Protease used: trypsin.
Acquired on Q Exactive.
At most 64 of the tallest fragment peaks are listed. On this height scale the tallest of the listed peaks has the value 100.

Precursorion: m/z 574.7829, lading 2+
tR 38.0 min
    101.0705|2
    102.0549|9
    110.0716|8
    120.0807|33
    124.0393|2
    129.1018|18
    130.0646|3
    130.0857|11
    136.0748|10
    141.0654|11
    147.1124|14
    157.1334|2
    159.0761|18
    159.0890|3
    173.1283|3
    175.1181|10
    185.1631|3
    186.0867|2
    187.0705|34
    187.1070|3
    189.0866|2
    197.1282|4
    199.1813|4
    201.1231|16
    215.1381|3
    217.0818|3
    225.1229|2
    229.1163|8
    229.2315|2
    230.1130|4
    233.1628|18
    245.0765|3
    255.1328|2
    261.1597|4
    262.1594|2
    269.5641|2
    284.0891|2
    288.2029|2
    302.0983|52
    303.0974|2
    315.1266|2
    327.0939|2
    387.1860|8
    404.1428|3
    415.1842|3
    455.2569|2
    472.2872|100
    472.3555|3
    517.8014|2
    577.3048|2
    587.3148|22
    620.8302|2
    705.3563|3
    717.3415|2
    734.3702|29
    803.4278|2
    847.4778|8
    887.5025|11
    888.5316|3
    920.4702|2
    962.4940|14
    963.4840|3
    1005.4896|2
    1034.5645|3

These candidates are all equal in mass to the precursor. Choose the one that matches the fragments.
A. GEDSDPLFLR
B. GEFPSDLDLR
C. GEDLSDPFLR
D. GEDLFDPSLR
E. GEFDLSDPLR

Best fit: D
Totals of matched b and y ions: 6 for A, 4 for B, 8 for C, 10 for D and 5 for E.

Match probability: 99%
Peak annotations:
| m/z | ion |
|---|---|
| 175.1181 | y1 |
| 288.2029 | y2 |
| 472.2872 | y4 |
| 587.3148 | y5 |
| 734.3702 | y6 |
| 847.4778 | y7 |
| 962.4940 | y8 |
| 187.0705 | b2 |
| 302.0983 | b3 |
| 415.1842 | b4 |
| 455.2569 | y4-NH3 |
| 284.0891 | b3-H2O |
| 159.0761 | a2 |
| 387.1860 | a4 |
| 173.1283 | SL-CO internal |
| 201.1231 | SL internal |
| 217.0818 | ED-CO internal |
| 229.1163 | DL internal |
| 233.1628 | LF-CO internal |
| 245.0765 | ED internal |
| 261.1597 | LF internal |
| 102.0549 | imm(E) |
| 120.0807 | imm(F) |